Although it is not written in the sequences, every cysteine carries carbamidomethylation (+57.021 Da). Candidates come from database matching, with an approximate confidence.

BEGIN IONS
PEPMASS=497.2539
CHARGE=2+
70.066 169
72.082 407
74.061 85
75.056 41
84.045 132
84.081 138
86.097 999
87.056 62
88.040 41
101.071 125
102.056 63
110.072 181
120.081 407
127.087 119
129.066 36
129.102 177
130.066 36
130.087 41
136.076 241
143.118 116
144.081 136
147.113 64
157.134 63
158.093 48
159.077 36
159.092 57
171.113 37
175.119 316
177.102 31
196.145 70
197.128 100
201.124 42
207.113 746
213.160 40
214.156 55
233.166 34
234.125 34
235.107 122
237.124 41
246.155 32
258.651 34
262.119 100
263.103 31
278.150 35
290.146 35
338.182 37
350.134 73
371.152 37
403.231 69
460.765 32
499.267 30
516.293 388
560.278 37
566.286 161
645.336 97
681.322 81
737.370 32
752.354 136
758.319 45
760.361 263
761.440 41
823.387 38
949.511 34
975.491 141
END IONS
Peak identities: y1 +R (175.119), y2 +D (290.146), y3 +L (403.231), y4 +Y (566.286), y5 +D (681.322), y6 +A (752.354), y1-NH3 (158.093), a1 (101.071), a2 (214.156), internal ADY (350.134), Q-NH3 immonium (84.045), L/I immonium (86.097), D immonium (88.040), Y immonium (136.076)
ID: QLADYLDR
Estimated confidence: 0.99
Close rivals: none close
Mods: none
Theoretical neutral mass: 992.4927 Da
Precursor error: +0.5 ppm
Cleavages seen: 6 of 7
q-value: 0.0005
Precursor neutral mass: 992.493 Da
Residues whose order the peaks leave open: Q1-L2

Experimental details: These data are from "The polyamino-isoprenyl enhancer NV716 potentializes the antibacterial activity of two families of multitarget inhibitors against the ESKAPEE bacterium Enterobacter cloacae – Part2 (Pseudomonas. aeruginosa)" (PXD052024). In terms of species, the sample is from Pseudomonas aeruginosa BWHPSA046. Sample conditions: strain: PAO1; material: total cell lysate; extract: streptavidin enrichment of desthiobiotin-clicked proteins. Proteolytic enzyme: trypsin. The mass spectrometer was Q Exactive Plus. The software merged each recognised isotope cluster into one peak at charge 1.